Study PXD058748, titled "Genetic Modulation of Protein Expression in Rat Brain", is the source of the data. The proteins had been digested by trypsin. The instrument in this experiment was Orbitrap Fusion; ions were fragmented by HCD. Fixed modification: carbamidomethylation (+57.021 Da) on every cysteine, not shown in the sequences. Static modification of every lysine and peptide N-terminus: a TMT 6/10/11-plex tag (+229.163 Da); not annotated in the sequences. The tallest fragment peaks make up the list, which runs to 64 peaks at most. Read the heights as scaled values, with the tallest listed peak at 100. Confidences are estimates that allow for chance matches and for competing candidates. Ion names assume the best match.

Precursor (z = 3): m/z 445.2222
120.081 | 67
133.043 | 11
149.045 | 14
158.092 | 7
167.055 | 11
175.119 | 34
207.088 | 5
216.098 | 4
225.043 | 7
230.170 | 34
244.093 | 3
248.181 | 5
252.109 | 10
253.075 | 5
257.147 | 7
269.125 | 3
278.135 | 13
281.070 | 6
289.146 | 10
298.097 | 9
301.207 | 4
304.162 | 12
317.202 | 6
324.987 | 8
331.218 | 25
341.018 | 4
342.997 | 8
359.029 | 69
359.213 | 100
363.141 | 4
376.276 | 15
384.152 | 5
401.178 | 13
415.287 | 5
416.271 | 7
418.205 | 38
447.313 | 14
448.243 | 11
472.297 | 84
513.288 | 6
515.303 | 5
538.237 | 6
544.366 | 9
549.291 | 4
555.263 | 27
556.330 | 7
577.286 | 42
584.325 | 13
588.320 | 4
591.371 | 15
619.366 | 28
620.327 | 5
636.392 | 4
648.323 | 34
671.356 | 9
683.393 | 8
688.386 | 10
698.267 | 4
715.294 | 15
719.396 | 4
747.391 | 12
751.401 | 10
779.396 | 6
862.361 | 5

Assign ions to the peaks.
175.12 y1 | 304.16 y2 | 418.21 y3 | 555.26 y4 | 278.14 y4 2+ | 715.29 y5 | 862.36 y6 | 359.21 b1 | 472.30 b2 | 619.37 b3 | 779.40 b4 | 158.09 y1-NH3 | 401.18 y3-NH3 | 538.24 y4-NH3 | 698.27 y5-NH3 | 331.22 a1 | 591.37 a3 | 751.40 a4 | 216.10 int NE-CO | 244.09 int NE | 252.11 int HN | 298.10 int CH | 120.08 imm. F | 133.04 imm. C(cam) | 230.17 tag ion

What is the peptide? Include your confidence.
ELFCHNER 99%

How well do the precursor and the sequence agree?
Computed m/z 445.2222, giving 0.0 ppm error.

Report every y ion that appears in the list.
y1, y2, y3, y4, y5 and y6.